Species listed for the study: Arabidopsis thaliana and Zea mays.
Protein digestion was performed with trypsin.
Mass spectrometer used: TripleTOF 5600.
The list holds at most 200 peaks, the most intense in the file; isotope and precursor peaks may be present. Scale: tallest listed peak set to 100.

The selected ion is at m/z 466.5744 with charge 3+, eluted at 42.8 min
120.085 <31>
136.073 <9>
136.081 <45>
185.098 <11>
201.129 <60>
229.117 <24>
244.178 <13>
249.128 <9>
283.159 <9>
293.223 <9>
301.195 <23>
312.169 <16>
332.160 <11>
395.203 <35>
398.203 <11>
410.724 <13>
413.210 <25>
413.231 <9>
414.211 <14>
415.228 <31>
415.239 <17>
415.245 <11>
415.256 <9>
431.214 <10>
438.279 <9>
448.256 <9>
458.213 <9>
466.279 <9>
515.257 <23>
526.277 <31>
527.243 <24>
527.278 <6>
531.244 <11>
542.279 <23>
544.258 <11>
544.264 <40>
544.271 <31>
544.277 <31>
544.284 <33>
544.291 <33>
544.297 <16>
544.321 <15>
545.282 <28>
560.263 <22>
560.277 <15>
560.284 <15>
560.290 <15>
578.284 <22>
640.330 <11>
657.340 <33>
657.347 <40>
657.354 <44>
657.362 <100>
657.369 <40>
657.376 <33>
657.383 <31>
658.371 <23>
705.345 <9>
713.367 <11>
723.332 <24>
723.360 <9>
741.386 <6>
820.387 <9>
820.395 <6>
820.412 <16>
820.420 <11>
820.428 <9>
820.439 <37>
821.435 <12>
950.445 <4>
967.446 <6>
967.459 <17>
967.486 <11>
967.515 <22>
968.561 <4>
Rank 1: DLTTFYLENGPK - highly likely
Mods: none
Chemical formula: C64H96N14O21
Precursor mass error: +9.9 ppm
Backbone bonds with an ion: 6 of 11
Neutral mass: 1396.701 Da
Matched peaks: 657.354 [y6], 544.271 [y5], 415.228 [y4], 413.210 [b4-H2O], 229.117 [b2], 723.332 [b6-H2O], 527.243 [y5-NH3], 578.284 [b5], 560.277 [b5-H2O], 414.211 [b4-H2O isotope], 820.420 [y7], 967.486 [y8], 398.203 [y4-NH3], 640.330 [y6-NH3], 431.214 [b4], 136.073 [Imm-Y], 950.445 [y8-NH3]